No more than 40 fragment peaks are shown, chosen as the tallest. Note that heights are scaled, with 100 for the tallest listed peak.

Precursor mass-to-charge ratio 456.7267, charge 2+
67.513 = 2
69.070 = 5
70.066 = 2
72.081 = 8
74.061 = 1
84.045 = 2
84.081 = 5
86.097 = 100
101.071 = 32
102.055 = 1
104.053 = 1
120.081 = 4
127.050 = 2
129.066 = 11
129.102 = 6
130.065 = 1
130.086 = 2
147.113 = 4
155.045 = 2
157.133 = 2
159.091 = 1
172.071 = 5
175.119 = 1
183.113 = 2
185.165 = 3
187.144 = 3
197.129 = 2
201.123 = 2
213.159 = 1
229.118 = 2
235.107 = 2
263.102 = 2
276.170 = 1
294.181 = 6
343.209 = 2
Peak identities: y1 +K (147.11); y2 +F (294.18); b2 +GA (129.07); y1-H2O (129.10); y1-NH3 (130.09); y2-H2O (276.17); a2 (101.07); ID-CO internal (201.12); ID internal (229.12); DF-CO internal (235.11); DF internal (263.10); imm. K-NH3 (84.08); imm. L/I (86.10); imm. F (120.08)
Match: GAIDFDFK [0.80]

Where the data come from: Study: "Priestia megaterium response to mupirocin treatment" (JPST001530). Sample origin: Priestia megaterium NBRC 15308 = ATCC 14581. Experimental condition: strain: NBRC 15308 (ATCC 14581). The protein sample was treated with trypsin for digestion. Spectrometer: Q Exactive.